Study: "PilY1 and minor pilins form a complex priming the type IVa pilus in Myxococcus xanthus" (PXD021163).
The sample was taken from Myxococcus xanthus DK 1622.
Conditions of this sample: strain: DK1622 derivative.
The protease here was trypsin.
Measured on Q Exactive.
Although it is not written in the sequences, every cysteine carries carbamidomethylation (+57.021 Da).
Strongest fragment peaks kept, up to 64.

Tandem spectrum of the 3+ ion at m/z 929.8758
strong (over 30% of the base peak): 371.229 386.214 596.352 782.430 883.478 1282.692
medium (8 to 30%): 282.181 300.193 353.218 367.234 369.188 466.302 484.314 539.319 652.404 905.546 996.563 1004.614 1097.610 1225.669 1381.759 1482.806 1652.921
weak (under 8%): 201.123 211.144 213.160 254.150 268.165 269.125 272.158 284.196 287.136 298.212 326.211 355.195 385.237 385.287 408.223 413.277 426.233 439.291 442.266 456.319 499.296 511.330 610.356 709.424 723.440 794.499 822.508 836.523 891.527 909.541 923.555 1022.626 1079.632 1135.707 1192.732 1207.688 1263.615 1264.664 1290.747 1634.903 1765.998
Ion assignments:
386.214 y4
499.296 y5
596.352 y6
782.430 y7
883.478 y8
996.563 y9
1097.610 y10
1225.669 y11
1282.692 y12
1381.759 y13
1482.806 y14
1652.921 y16
1765.998 y17
201.123 b2
300.193 b3
413.277 b4
484.314 b5
909.541 b10
1022.626 b11
1135.707 b12
1192.732 b13
369.188 y4-NH3
1634.903 y16-H2O
282.181 b3-H2O
466.302 b5-H2O
891.527 b10-H2O
1004.614 b11-H2O
456.319 a5
211.144 int(PI)
213.160 int(VL)
254.150 int(SAL-H2O)
268.165 int(PIG)
269.125 int(GQT-H2O)
272.158 int(SAL)
284.196 int(VLA)
287.136 int(GQT)
298.212 int(ALI)
355.195 int(PIGS)
371.229 int(SVLA)
426.233 int(PIGSA)
539.319 int(PIGSAL)
Sequence: ISVLAPIGSALIGLTVGQTITWPLPGGR
Reliability: secure, 98%
Monoisotopic mass: 2786.6058 Da
Intensity explained: 81%
Cleavages seen: 19 of 27
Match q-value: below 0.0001
Protein: Regulator of nucleoside diphosphate kinase (rnk, Q1D5H4)
Residues: 90-117
Taxon: Myxococcus xanthus
Residues the ladder does not order: I1-S2, P6-A10, P25-R28